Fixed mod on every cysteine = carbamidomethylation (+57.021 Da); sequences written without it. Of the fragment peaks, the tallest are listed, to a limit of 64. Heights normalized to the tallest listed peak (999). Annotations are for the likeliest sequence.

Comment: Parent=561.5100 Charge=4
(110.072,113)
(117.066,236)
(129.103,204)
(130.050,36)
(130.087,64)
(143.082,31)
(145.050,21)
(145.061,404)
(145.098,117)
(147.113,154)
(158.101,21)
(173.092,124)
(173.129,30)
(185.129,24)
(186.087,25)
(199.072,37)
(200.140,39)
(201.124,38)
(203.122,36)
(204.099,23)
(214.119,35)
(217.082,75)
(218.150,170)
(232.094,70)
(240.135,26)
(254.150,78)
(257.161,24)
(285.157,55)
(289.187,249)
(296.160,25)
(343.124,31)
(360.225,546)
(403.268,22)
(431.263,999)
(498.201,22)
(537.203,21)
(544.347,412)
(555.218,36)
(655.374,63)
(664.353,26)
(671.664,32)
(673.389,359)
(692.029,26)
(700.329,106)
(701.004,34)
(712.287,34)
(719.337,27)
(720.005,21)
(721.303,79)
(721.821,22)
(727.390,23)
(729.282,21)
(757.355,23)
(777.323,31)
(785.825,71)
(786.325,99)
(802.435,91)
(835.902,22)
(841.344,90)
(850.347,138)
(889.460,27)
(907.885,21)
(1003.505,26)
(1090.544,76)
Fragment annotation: {"y1": 147.113, "y2": 218.150, "y3": 289.187, "y3²⁺": 145.098, "y4": 360.225, "y5": 431.263, "y6": 544.347, "y7": 673.389, "y8": 802.435, "y9": 889.460, "y10": 1003.505, "y11": 1090.544, "y21³⁺": 700.329, "y22³⁺": 719.337, "b2": 145.061, "b3": 232.094, "b6": 555.218, "b8": 729.282, "b15²⁺": 721.303, "b16²⁺": 785.825, "b17²⁺": 850.347, "y1-H2O": 129.103, "y1-NH3": 130.087, "y2-H2O": 200.140, "y2-NH3": 201.124, "y7-H2O": 655.374, "y17-H2O²⁺": 835.902, "b4-H2O": 343.124, "b6-H2O": 537.203, "b17-H2O²⁺": 841.344, "a2": 117.066, "a3": 204.099, "int AA": 143.082, "int LA": 185.129, "int SE-H2O": 199.072, "int AAA": 214.119, "int SE": 217.082, "int AAAA": 285.157, "imm. H": 110.072, "b16²⁺ M+1": 786.325}
Assignment: SGSEGHSSLSSHSNSEELAAAAK (near certain)
Molecular formula: C89H143N29O39
Monoisotopic mass: 2242.0098 Da
Bond coverage: 16 of 22
Protein: Disabled homolog 2-interacting protein (DAB2IP, Q5VWQ8)
Observed mass: 2242.011 Da
Order not shown by the fragments: E4-H6, L9-H12

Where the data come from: Sampled organism(s): Homo sapiens. Fragmentation = HCD.